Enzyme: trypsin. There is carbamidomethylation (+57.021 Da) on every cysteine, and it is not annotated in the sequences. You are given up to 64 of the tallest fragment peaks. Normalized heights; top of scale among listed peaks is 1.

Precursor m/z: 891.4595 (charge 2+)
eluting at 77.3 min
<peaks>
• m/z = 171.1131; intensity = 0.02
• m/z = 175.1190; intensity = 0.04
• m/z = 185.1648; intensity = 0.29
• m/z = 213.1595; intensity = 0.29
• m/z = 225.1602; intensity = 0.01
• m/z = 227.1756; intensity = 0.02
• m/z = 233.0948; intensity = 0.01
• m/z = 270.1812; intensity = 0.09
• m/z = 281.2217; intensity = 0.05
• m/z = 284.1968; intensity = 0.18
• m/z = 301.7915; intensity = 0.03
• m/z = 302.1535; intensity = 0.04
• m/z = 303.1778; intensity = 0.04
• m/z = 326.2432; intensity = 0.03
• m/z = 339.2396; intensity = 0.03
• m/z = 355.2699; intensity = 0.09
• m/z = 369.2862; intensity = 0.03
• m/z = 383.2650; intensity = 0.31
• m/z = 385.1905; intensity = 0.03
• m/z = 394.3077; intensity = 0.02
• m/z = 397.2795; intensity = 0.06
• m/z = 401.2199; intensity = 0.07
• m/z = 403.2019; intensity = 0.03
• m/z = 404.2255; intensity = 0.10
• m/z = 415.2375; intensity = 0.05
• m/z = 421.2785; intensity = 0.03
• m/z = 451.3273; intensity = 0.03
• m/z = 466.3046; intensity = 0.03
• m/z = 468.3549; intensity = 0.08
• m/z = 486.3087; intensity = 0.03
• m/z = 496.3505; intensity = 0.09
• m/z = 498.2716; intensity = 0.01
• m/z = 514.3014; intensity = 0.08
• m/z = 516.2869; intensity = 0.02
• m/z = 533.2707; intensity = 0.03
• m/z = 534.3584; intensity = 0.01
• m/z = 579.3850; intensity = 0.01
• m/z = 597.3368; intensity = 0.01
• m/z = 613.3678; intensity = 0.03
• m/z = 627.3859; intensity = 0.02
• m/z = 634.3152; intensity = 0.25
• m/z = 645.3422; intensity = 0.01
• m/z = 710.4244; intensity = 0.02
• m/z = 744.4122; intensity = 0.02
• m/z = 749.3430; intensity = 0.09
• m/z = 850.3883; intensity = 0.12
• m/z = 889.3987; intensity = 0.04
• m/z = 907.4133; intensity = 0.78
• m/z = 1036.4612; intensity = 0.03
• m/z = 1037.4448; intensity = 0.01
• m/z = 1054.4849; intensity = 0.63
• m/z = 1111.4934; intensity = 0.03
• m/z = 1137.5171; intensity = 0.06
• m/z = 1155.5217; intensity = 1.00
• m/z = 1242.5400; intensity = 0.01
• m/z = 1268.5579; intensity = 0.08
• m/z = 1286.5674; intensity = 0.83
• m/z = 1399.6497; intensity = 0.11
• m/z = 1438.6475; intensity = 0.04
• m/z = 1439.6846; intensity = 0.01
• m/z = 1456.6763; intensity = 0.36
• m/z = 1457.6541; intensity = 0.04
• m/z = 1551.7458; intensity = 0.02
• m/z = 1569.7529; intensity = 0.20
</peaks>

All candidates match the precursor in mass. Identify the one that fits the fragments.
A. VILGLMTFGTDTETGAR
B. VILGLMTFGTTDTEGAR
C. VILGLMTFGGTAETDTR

Option A.

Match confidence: 99%
Ions assigned: 1155.5217 (y11+) | 1286.5674 (y12+) | 907.4133 (y9+) | 1054.4849 (y10+) | 1456.6763 (y14+) | 383.2650 (b4+) | 213.1595 (b2+) | 185.1648 (a2+) | 634.3152 (y6+) | 1569.7529 (y15+) | 284.1968 (internal ILG) | 850.3883 (y8+) | 1399.6497 (y13+) | 404.2255 (y4+) | 355.2699 (a4+) | 496.3505 (b5+) | 749.3430 (y7+) | 1268.5579 (y12-H2O+) | 468.3549 (a5+) | 397.2795 (internal ILGL) | 1137.5171 (y11-H2O+) | 415.2375 (internal LGLM) | 889.3987 (y9-H2O+) | 175.1190 (y1+) | 302.1535 (internal GLM) | 303.1778 (y3+) | 326.2432 (b3+) | 1036.4612 (y10-H2O+) | 403.2019 (internal GLMT) | 533.2707 (y5+) | 627.3859 (b6+) | 227.1756 (internal IL) | 171.1131 (internal LG) | 1551.7458 (y15-H2O+) | 710.4244 (b7-H2O+) | 1037.4448 (y10-NH3+) | 233.0948 (internal MT)